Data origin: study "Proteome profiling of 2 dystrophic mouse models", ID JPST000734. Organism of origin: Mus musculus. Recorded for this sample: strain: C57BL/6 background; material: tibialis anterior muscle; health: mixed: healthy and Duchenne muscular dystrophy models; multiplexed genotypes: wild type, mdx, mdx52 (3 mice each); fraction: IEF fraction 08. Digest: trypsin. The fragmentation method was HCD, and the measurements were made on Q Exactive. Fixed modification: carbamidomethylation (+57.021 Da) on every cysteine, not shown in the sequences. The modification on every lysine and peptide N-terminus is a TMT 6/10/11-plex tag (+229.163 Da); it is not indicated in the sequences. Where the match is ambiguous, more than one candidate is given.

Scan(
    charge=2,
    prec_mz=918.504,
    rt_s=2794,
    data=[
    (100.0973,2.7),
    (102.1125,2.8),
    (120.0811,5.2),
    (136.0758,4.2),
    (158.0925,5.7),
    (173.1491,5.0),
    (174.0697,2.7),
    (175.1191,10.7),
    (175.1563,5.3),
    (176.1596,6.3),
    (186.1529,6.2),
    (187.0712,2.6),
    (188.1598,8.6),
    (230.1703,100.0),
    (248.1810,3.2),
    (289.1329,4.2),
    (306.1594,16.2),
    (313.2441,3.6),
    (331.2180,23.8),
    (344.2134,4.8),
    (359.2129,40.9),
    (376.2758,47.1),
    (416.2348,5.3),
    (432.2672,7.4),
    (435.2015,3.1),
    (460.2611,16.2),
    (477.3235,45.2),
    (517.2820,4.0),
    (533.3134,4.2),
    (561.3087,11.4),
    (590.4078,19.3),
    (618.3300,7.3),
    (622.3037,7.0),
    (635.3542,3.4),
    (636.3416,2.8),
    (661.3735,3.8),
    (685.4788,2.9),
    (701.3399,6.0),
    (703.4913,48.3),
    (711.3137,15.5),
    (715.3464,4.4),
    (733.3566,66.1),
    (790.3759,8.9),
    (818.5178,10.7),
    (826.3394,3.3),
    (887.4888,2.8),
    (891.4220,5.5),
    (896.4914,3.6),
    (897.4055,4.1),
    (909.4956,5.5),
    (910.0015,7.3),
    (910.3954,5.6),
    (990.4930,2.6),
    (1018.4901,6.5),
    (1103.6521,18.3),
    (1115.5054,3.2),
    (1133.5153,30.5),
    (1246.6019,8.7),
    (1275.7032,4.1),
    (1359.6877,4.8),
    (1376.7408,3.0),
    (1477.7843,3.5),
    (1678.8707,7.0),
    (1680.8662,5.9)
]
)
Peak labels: 376.2758 -> y1; 477.3235 -> y2; 590.4078 -> y3; 703.4913 -> y4; 818.5178 -> y5; 1103.6521 -> y8; 1275.7032 -> y10; 1376.7408 -> y11; 1477.7843 -> y12; 359.2129 -> b1; 460.2611 -> b2; 561.3087 -> b3; 618.3300 -> b4; 733.3566 -> b5; 790.3759 -> b6; 1018.4901 -> b8; 1133.5153 -> b9; 1246.6019 -> b10; 1359.6877 -> b11; 685.4788 -> y4-18; 715.3464 -> b5-18; 1115.5054 -> b9-18; 331.2180 -> a1; 432.2672 -> a2; 533.3134 -> a3; 990.4930 -> a8; 909.4956 -> parent-18^2; 187.0712 -> int. GE; 230.1703 -> tag ion; 910.0015 -> parent-18^2 iso1
Interpretation: ETTGDGEVDLLTK (near certain)
Modifications: only the fixed ones | Molecular formula: C73[13C]8H136N16[15N]2O29 | Theoretical neutral mass: 1834.9930 Da | Intensity explained: 75% | Bonds covered: 11 of 12 | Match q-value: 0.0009 | From protein: ATP-binding cassette sub-family F member 2 (Abcf2, Q99LE6) | Location: 51-63 | Organism: Mus musculus